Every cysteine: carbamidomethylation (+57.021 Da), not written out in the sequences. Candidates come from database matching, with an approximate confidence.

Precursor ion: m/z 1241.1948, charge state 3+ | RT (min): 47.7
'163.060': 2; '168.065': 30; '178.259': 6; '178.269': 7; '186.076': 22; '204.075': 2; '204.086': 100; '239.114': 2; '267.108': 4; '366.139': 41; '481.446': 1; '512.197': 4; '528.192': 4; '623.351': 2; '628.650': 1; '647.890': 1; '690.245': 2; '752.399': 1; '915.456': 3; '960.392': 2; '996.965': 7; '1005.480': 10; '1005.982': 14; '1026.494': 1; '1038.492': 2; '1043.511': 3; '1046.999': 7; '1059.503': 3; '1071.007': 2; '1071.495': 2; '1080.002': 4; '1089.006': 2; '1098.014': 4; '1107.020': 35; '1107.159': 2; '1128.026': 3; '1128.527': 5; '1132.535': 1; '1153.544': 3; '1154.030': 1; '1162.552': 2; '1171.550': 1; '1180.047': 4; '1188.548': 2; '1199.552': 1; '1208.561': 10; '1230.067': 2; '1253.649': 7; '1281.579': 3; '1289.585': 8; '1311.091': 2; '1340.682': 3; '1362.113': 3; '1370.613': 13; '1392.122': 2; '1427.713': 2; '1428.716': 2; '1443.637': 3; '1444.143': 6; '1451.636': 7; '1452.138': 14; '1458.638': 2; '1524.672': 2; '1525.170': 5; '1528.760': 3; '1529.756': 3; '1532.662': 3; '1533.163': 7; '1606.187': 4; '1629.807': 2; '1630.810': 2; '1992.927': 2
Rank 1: HENTTSSPIQYEFSLTR plus an N-glycan near 1712 Da; its composition is open, probability 90%
Fragment matches:
ion	m/z
HexNAc-2H2O oxonium	168.065
HexNAc-H2O oxonium	186.076
HexNAc oxonium	204.086
a2	239.114
b2	267.108
HexHexNAc oxonium	366.139
HexHexNAcFuc oxonium	512.197
Hex2HexNAc oxonium	528.192
y5	623.351
y6	752.399
y7	915.456
Y0++	1005.480
Y0++ isotope	1005.982
y8-NH3	1026.494
y8	1043.511
Y1++	1107.020
Y1+Fuc++	1180.047
Y2++	1208.561
y10	1253.649
Y2+Fuc++	1281.579
Y3++	1289.585
y11	1340.682
y12	1427.713
y12 isotope	1428.716
Y5++	1451.636
Y5++ isotope	1452.138
y13	1528.760
y13 isotope	1529.756
y14	1629.807
y14 isotope	1630.810

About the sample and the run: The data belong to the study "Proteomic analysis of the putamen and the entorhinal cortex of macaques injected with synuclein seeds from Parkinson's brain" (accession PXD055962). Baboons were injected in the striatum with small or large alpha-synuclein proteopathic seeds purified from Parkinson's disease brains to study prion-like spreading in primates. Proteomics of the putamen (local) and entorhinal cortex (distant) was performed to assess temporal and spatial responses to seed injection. Sample details: organism: Papio (baboon). Proteins were proteolysed with trypsin. Instrument: Orbitrap Fusion Lumos; fragmentation: HCD.